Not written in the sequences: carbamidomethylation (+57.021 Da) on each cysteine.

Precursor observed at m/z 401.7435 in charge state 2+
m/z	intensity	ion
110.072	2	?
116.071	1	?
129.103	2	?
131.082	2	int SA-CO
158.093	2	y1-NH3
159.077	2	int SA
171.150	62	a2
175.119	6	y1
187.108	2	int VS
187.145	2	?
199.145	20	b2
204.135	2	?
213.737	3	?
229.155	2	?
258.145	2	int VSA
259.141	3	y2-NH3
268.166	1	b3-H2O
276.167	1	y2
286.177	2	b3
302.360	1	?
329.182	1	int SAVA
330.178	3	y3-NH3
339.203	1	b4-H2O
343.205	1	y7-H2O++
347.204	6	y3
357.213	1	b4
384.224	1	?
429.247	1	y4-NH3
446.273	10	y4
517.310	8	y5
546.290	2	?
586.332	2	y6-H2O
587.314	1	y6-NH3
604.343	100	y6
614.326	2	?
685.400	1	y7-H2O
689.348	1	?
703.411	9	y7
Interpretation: VVSAVATR, 99%
PTMs: none
Elemental formula: C34H63N11O11
Calculated monoisotopic mass: 801.4709 Da
Mass error: +2.0 ppm
Explained intensity: 92%
Cleavages seen: 7 of 7
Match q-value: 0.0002
Neutral mass: 801.472 Da
Residues whose order the peaks leave open: none

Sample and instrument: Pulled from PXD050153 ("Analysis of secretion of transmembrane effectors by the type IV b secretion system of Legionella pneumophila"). The sample was prepared from Legionella pneumophila. Enzyme used for proteolysis: trypsin. Spectra were acquired by HCD fragmentation; the instrument was Q Exactive.